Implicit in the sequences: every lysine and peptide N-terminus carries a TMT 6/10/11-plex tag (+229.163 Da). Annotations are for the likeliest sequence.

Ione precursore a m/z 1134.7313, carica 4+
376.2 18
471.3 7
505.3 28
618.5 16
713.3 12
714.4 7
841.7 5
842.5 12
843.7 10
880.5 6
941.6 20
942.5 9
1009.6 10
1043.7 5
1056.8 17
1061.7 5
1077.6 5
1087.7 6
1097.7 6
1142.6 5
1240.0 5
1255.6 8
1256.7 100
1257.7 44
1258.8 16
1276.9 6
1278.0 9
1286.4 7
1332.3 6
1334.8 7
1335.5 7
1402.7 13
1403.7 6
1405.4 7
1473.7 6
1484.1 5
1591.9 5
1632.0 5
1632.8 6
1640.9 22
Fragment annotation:
mz,ion
376.2,y1
505.3,y2
618.5,y3
880.5,y5
1009.6,y6
1097.7,y16++
1276.9,y19++
1334.8,y20++
1405.4,y22++
1640.9,y26++
713.3,b5
842.5,b6
941.6,b7
471.3,b7++
1056.8,b8
1256.7,b10
1591.9,y26-H3PO4++
714.4,b5 iso1
942.5,b7 iso1
1257.7,b10 iso1
Candidate peptides:
1) ILAGEEVDAEPEDEAADDEDGEEAEES(ph)DEEEDFLEK	highly likely, 90%
Molecular formula: C179[13C]8H282N39[15N]2O87P
Calculated monoisotopic mass: 4534.8849 Da
Intensity explained: 72%
Backbone bonds with an ion: 14 of 35
Protein's organism: Drosophila melanogaster
Order taken from the database: I1-E5, A9-E10, P11-E14, D18-D20, G21-E30, D32-F33

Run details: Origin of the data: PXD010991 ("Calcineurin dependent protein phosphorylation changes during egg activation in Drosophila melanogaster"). Source organism: Drosophila melanogaster. The study examines how the calcium-activated phosphatase calcineurin regulates protein phosphorylation and abundance during egg stimulation in Drosophila. Mature oocytes and activated unfertilized eggs from control females and from females with germline calcineurin perturbation (CanB2 knockdown or constitutively active CnA) were compared by TMT10plex-labelled global proteomics and TiO2-enriched phosphoproteomics. Recorded for this sample: material: mature oocytes and activated unfertilized eggs (mixed in TMT set); extract: global proteome (high-pH reversed-phase fractions combined); mixed conditions: control and calcineurin-perturbed germline, oocyte and activated egg. The protein sample was treated with trypsin for digestion. Spectra were acquired on Orbitrap Fusion. Expect fragment mass errors of up to 0.5 m/z.